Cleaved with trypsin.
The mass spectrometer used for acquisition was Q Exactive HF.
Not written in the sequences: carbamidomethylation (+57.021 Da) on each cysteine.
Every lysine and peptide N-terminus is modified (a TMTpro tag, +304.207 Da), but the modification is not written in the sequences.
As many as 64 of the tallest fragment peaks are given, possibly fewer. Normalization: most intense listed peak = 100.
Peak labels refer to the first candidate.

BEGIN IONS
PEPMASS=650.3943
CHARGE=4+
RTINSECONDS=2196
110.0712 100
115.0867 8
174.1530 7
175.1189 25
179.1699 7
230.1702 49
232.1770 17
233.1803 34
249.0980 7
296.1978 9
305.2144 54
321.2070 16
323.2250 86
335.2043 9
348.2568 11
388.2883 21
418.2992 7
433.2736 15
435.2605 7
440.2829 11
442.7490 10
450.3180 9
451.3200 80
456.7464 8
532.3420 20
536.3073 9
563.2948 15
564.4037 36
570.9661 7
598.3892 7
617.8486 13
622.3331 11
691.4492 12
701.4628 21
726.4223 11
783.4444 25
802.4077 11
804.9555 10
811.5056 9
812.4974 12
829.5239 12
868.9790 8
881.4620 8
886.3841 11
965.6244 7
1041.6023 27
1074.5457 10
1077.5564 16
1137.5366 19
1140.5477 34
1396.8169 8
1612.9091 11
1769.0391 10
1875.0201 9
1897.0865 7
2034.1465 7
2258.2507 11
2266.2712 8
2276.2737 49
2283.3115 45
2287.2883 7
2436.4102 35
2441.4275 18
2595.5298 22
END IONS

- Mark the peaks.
  y1 +K at 451.3200 | y2 +L at 564.4037 | y3 +H at 701.4628 | y4 +Q at 829.5239 | y6 +PD at 1041.6023 | b3 +KLD at 965.6244 | y4-H2O at 811.5056 | y4-NH3 at 812.4974 | H immonium at 110.0712 | intact tag at 305.2144

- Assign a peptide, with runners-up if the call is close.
  KLDCKPDQHLK - high